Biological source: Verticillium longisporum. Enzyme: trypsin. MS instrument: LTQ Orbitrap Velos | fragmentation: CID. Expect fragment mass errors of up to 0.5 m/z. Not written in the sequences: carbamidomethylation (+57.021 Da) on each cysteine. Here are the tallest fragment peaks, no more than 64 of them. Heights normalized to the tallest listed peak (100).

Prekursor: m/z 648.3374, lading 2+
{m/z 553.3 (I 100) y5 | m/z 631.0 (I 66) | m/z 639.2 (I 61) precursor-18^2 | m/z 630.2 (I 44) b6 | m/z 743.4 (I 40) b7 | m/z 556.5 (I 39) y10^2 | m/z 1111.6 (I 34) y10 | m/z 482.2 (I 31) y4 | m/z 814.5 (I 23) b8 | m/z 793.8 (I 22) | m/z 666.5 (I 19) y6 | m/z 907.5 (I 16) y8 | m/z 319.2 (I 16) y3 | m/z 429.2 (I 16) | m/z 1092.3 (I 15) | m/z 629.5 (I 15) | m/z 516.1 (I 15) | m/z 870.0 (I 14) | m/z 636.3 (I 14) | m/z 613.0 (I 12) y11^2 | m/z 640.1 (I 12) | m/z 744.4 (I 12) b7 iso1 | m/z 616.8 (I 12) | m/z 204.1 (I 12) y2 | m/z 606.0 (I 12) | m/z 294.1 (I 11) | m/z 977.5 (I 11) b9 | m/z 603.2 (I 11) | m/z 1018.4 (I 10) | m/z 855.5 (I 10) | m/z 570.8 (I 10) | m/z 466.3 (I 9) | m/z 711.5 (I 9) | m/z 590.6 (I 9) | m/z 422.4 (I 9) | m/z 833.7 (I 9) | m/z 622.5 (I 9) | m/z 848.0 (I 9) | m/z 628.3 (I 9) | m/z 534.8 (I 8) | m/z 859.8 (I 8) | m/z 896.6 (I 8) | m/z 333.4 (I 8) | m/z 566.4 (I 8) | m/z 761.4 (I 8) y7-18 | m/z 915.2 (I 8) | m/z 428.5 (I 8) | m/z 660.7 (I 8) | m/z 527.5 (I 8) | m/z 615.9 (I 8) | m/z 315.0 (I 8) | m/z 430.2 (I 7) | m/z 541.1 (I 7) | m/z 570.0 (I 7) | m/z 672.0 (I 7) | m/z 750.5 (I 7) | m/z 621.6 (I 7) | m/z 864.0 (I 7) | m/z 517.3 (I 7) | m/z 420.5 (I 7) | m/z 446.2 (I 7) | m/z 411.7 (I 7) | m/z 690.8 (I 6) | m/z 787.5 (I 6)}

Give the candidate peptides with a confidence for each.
{"ALGM(ox)QLIAYDGK": "99%"}

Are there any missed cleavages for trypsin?
Zero.

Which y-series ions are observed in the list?
y2, y3, y4, y5, y6, y8, y10 and y11.